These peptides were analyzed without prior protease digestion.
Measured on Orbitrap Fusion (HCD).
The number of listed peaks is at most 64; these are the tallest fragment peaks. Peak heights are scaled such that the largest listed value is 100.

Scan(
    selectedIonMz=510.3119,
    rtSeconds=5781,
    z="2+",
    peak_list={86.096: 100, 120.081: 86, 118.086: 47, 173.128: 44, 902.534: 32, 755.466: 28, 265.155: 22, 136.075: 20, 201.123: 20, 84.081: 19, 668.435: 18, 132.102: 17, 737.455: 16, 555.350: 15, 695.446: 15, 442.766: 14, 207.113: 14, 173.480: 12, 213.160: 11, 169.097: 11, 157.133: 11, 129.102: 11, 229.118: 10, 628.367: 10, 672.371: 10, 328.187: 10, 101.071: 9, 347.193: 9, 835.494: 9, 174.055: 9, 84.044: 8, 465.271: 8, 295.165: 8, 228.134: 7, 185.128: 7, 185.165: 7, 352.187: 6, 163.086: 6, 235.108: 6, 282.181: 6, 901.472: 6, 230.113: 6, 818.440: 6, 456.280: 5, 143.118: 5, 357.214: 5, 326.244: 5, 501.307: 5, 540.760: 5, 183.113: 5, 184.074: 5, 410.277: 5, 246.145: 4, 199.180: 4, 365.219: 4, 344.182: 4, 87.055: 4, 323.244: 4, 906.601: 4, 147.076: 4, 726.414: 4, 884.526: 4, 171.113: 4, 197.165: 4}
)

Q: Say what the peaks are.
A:
m/z 118.086: y1 +V
m/z 265.155: y2 +F
m/z 352.187: y3 +S
m/z 465.271: y4 +L
m/z 456.280: b4
m/z 555.350: b5 +V
m/z 668.435: b6 +L
m/z 755.466: b7 +S
m/z 902.534: b8 +F
m/z 323.244: b3-H2O
m/z 737.455: b7-H2O
m/z 884.526: b8-H2O
m/z 442.766: b8-H2O 2+
m/z 501.307: parent-H2O 2+
m/z 173.128: internal-LS-CO
m/z 183.113: internal-LS-H2O
m/z 185.165: internal-VL-CO
m/z 201.123: internal-LS
m/z 207.113: internal-SF-CO
m/z 213.160: internal-VL
m/z 229.118: internal-LD
m/z 235.108: internal-SF
m/z 328.187: internal-VLD
m/z 84.081: imm K-NH3
m/z 86.096: imm L/I
m/z 120.081: imm F

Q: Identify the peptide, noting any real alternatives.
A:
1. KVLDVLSFV	near certain, 99%

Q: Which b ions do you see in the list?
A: b4, b5, b6, b7 and b8.

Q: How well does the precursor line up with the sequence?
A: The theoretical m/z is 510.3104, which gives an error of +2.9 ppm.